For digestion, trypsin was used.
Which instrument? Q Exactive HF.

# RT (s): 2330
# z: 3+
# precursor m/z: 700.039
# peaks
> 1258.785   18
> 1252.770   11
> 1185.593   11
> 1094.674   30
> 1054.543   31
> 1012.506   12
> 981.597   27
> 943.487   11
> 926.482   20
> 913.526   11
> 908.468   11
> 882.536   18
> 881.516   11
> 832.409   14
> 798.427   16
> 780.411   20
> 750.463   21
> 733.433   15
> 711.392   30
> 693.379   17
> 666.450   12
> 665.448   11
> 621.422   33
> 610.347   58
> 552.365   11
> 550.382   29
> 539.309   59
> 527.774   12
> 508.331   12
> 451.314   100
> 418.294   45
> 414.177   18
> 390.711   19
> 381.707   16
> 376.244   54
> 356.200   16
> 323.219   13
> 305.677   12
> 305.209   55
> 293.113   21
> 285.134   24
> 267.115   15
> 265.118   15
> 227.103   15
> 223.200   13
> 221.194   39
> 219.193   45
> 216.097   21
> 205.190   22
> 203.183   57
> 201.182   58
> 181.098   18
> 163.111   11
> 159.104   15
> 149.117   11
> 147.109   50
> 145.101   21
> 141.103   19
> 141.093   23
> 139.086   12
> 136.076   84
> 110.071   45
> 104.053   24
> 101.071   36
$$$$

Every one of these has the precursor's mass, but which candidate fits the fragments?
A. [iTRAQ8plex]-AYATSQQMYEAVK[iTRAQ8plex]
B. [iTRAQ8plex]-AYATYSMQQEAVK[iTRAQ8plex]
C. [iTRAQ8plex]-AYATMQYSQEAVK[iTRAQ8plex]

The answer is [iTRAQ8plex]-AYATSQQMYEAVK[iTRAQ8plex], option A. b and y ions matched: 14 for A, 9 for B and 9 for C.

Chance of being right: 0.99
Ions assigned:
101.071 imm(Q)
104.053 imm(M)
136.076 imm(Y)
305.209 whole tag
376.244 b1
451.314 y1
539.309 b2
550.382 y2
610.347 b3
621.422 y3
693.379 b4-H2O
711.392 b4
733.433 y4-NH3
750.463 y4
780.411 y11²⁺
798.427 b5
908.468 b6-H2O
913.526 y5
926.482 b6
1054.543 b7
1185.593 b8